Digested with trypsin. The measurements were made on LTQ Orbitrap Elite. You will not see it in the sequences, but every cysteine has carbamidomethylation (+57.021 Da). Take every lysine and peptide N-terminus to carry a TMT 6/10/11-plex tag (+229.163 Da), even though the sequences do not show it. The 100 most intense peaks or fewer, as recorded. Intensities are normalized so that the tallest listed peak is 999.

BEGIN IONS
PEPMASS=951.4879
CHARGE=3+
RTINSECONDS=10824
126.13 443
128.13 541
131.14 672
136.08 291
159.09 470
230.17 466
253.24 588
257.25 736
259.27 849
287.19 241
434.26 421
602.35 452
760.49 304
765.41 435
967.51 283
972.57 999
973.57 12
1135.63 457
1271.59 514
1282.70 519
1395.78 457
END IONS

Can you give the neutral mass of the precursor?
2851.442 Da, from (m/z − 1.00728) × 3.

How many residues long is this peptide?
Length: 20 residues.

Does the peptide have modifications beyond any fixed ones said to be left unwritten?
None to report.

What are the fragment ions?
reporter ion 126.13, reporter ion 128.13, reporter ion 131.14, imm Y 136.08, imm W 159.09, whole tag 230.17, b1 287.19, b2 434.26, b4 602.35, y4 760.49, b5 765.41, b7 967.51, y6 972.57, y6 isotope 973.57, y7 1135.63, b10 1271.59, y8 1282.70, y9 1395.78

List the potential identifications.
  GFPAYTTSCGWLFYPDDKIR (confidence 99%)

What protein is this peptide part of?
L-fuconate dehydratase (MGAL_10B032926, A0A8B6GRW0), residues 185 to 204.

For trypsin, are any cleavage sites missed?
The chain stayed uncut after K18, which makes 1.

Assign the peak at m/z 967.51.
The ion b7 accounts for m/z 967.51: the first 7 residues (GFPAYTT), charge 1+.

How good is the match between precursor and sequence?
The expected m/z is 951.4876, making the error +0.3 ppm.